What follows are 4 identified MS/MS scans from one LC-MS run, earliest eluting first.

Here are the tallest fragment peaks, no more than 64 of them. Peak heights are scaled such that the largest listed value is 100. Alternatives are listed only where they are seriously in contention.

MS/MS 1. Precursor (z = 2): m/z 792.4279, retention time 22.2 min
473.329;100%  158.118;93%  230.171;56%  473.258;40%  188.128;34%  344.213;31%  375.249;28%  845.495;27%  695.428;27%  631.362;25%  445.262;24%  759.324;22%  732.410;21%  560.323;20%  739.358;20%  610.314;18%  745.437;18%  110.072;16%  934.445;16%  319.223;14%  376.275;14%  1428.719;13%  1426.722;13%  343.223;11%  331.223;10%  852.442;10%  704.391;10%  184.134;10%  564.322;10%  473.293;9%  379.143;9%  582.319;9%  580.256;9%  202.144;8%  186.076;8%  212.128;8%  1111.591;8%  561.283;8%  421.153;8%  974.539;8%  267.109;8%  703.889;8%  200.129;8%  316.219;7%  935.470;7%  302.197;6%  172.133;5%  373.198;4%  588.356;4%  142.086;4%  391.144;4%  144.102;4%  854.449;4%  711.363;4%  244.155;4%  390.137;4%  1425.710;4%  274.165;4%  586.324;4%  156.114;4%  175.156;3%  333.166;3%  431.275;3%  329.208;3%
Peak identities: 376.275 y1; 473.293 y2; 560.323 y3; 631.362 y4; 732.410 y5; 845.495 y6; 974.539 y7; 1111.591 y8; 344.213 b1; 473.258 b2; 610.314 b3; 739.358 b4; 852.442 b5; 316.219 a1; 445.262 a2; 582.319 a3; 711.363 a4; 110.072 imm. H; 230.171 intact tag
Interpretation: (+229.16)-NEHELTASD(-18.01)K(+229.16) [0.90]
Mods: a TMT 6/10/11-plex tag on the N-terminus, dehydration on D9 and a TMT 6/10/11-plex tag on K10
Precursor error: +3.5 ppm
Measured neutral mass: 1582.841 Da

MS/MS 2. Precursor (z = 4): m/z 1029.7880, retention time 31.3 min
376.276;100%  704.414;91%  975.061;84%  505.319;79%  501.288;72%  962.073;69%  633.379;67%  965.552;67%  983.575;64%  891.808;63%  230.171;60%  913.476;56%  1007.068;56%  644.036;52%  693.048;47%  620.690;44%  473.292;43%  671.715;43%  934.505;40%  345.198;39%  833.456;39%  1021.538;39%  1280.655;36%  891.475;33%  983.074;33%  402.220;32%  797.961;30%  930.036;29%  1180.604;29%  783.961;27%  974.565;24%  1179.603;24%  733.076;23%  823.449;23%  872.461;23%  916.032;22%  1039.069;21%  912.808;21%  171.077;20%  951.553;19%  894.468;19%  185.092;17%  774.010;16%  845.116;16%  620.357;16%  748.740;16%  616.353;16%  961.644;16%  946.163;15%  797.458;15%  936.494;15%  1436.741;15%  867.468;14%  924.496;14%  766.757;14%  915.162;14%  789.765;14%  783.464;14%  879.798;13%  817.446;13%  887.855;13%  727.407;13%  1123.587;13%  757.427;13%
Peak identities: 376.276 y1; 505.319 y2; 633.379 y3; 704.414 y4; 833.456 y5; 934.505 y6; 1021.538 y7; 1179.603 y9; 1280.655 y10; 1436.741 y12; 345.198 b1; 402.220 b2; 501.288 b3; 797.458 b11²⁺; 930.036 b14²⁺; 620.357 b14³⁺; 965.552 b15²⁺; 644.036 b15³⁺; 1039.069 b16²⁺; 693.048 b16³⁺; 912.808 b23³⁺; 616.353 y3-NH3; 473.292 a3; 185.092 int. PS; 230.171 intact tag; 620.690 b14³⁺ iso1; 797.961 b11²⁺ iso1; 1180.604 y9 iso1
Interpretation: (+229.16)-DGVPGQERPK(+229.16)APPAAM(+15.99)PSTSTEGVTGTSTEAQEK(+229.16) as its M+1 isotope [0.98]
Mods: a TMT 6/10/11-plex tag on the N-terminus, a TMT 6/10/11-plex tag on K10, oxidation on M16 and a TMT 6/10/11-plex tag on K34
Measured neutral mass: 4115.123 Da (M+1 peak)

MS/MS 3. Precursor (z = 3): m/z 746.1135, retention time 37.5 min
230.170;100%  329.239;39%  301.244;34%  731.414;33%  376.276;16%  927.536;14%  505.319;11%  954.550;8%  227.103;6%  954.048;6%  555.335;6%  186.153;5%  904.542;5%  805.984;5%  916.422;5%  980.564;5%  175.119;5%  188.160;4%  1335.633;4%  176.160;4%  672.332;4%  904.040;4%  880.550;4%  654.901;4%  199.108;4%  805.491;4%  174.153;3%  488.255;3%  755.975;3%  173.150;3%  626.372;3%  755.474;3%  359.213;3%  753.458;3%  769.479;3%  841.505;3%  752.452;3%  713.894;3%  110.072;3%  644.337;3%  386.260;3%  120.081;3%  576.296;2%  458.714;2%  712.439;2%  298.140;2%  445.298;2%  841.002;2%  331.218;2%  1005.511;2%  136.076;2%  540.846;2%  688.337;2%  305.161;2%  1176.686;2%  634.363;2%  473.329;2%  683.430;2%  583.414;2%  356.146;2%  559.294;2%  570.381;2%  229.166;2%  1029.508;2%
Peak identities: 376.276 y1; 505.319 y2; 634.363 y3; 731.414 y4; 927.536 y6; 841.002 y10²⁺; 954.048 y12²⁺; 329.239 b1; 555.335 b3; 626.372 b4; 540.846 b6²⁺; 654.901 b7²⁺; 301.244 a1; 199.108 int. PE-CO; 227.103 int. PE; 298.140 int. PEA; 356.146 int. PEE; 683.430 int. PK(+229.16)K(+100.02); 752.452 int. PEAPK(+229.16); 980.564 int. PEAPK(+229.16)K(+100.02); 230.170 intact tag; 753.458 int. PEAPK(+229.16) iso1; 841.505 y10²⁺ iso1; 954.550 y12²⁺ iso1
Interpretation: (+229.16)-VPEAPK(+229.16)K(+100.02)PVPEEK(+229.16) as its M+1 isotope [0.90]
Mods: a TMT 6/10/11-plex tag on the N-terminus, a TMT 6/10/11-plex tag on K6, succinylation on K7 and a TMT 6/10/11-plex tag on K13
Measured neutral mass: 2235.319 Da (M+1 peak)

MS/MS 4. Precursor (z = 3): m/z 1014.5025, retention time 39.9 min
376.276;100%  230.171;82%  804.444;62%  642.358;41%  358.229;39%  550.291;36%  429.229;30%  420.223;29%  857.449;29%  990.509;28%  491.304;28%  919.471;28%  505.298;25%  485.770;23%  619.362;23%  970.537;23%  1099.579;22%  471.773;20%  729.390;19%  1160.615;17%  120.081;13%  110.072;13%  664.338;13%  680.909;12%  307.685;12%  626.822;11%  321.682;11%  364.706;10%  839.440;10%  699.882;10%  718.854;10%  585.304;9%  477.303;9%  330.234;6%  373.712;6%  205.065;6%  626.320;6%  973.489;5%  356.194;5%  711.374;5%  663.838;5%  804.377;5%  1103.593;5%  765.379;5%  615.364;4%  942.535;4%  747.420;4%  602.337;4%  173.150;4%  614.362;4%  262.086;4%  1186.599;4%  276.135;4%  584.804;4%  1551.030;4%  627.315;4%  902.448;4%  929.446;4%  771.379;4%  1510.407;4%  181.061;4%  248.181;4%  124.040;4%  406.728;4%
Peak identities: 376.276 y1; 491.304 y2; 619.362 y3; 747.420 y4; 804.444 y5; 919.471 y6; 990.509 y7; 1103.593 y8; 1160.615 y9; 358.229 b1; 505.298 b2; 642.358 b3; 321.682 b3²⁺; 729.390 b4; 857.449 b5; 429.229 b5²⁺; 970.537 b6; 485.770 b6²⁺; 1099.579 b7; 550.291 b7²⁺; 1186.599 b8; 602.337 y3-NH3; 902.448 y6-NH3; 973.489 y7-NH3; 711.374 b4-H2O; 356.194 b4-H2O²⁺; 839.440 b5-H2O; 420.223 b5-H2O²⁺; 584.804 b8-H2O²⁺; 663.838 b10-H2O²⁺; 330.234 a1; 477.303 a2; 614.362 a3; 942.535 a6; 205.065 int. GM(+15.99); 262.086 int. M(+15.99)N; 276.135 int. FQ; 110.072 imm. H; 120.081 imm. F; 230.171 intact tag; 585.304 b8-H2O²⁺ iso1; 615.364 a3 iso1; 664.338 b10-H2O²⁺ iso1
Interpretation: (+229.16)-QFHSQIESTGM(+15.99)NFQGLAN(+0.98)GQQDK(+229.16) as its M+1 isotope [0.90]
Mods: a TMT 6/10/11-plex tag on the N-terminus, oxidation on M11, deamidation on N18 and a TMT 6/10/11-plex tag on K23
Measured neutral mass: 3040.486 Da (M+1 peak)

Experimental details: Sample origin: Mus musculus. Sample conditions: strain: C57BL/6 background; material: tibialis anterior muscle; health: mixed: healthy and Duchenne muscular dystrophy models; time: 16 weeks of age; multiplexed genotypes: wild type, mdx, mdx52 (3 mice each); fraction: IEF fraction 54. Proteolysis: trypsin. Run on Q Exactive, fragmented with HCD.